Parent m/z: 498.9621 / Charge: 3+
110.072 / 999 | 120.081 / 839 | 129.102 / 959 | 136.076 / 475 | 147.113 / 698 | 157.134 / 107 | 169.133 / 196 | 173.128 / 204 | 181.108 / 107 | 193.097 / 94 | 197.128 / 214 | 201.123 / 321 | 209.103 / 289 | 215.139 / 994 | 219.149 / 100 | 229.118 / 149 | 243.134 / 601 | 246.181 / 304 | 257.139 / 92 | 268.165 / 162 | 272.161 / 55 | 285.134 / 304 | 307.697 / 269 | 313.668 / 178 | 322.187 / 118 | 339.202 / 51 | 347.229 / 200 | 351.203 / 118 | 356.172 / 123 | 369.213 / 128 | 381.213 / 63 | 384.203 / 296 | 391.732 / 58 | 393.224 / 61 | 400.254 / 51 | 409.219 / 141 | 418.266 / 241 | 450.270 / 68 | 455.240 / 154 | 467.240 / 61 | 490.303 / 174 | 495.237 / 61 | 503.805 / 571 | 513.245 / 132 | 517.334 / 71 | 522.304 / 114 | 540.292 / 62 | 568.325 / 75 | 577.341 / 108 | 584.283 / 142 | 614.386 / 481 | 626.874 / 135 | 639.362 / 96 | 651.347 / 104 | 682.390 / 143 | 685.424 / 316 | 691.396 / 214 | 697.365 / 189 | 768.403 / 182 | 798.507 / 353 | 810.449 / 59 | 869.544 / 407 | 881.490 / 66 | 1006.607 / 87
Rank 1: IEVFHALAPVATVK
Confidence: 99%
Mods: none | Molecular formula: C71H115N17O18 | Calculated monoisotopic mass: 1493.8606 Da | Precursor error: +2.6 ppm | Share of listed intensity explained: 83% | Observed mass: 1493.864 Da
Peak assignments: imm(H) at 110.072; imm(F) at 120.081; y1-H2O at 129.102; y1 at 147.113; internal PV-CO at 169.133; internal HA-CO at 181.108; internal PV at 197.128; y4-NH3^2 at 201.123; internal HA at 209.103; a2 at 215.139; internal EV at 229.118; b2 at 243.134; y2 at 246.181; internal FH-CO at 257.139; internal APV at 268.165; internal VAT at 272.161; internal FH at 285.134; y6^2 at 307.697; b5^2 at 313.668; internal HAL at 322.187; internal APVA at 339.202; y3 at 347.229; internal FHA at 356.172; internal PVAT at 369.213; internal VFH at 384.203; internal HALA at 393.224; y4-H2O at 400.254; y4 at 418.266; internal VFHA at 455.240; y10^2 at 503.805; internal EVFH at 513.245; y5 at 517.334; y11^2 at 577.341; y6 at 614.386; y12^2 at 626.874; y13-H2O^2 at 682.390; y7 at 685.424; y13^2 at 691.396; b6 at 697.365; y8 at 798.507; b7 at 810.449; y9 at 869.544; b8 at 881.490; y10 at 1006.607

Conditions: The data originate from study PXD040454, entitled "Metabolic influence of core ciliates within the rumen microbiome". Derived from Capra hircus. Sample details: material: rumen fluid. Cleavage enzyme: trypsin. Analysis was carried out on Q Exactive HF.